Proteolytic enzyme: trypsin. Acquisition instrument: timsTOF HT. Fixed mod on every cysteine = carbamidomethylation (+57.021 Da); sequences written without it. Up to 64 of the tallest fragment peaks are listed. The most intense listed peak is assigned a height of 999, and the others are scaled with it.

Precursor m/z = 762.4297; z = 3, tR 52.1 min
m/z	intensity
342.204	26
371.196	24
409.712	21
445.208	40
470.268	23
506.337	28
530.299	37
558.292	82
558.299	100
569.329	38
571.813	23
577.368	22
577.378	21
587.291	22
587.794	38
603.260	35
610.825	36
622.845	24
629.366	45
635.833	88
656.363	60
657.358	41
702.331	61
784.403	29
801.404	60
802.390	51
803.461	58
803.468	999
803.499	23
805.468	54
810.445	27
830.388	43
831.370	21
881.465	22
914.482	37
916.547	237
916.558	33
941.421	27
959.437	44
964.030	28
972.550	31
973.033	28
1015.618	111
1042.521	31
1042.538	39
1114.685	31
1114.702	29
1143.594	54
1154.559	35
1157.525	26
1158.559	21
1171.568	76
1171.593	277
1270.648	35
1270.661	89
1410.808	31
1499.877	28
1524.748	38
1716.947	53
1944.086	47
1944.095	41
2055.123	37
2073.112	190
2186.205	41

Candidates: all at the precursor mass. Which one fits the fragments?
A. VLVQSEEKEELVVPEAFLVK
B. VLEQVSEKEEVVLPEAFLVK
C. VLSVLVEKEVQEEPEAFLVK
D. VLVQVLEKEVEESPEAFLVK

Answer: B, VLEQVSEKEEVVLPEAFLVK. Matched b and y ions: 9 for A, 19 for B, 5 for C and 5 for D.

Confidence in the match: 0.99
Peak identities: [(506.337, "y4"), (577.368, "y5"), (803.468, "y7"), (916.547, "y8"), (1015.618, "y9"), (1114.685, "y10"), (1716.947, "y15"), (1944.086, "y17"), (972.550, "y17++"), (2073.112, "y18"), (2186.205, "y19"), (342.204, "b3"), (470.268, "b4"), (569.329, "b5"), (656.363, "b6"), (1042.538, "b9"), (1171.593, "b10"), (1270.648, "b11"), (635.833, "b11++"), (964.030, "y17-NH3++"), (2055.123, "y18-H2O"), (1154.559, "b10-NH3"), (881.465, "b16-H2O++"), (1143.594, "a10"), (371.196, "LEQ internal"), (445.208, "PEAF internal"), (558.292, "PEAFL internal"), (657.358, "PEAFLV internal")]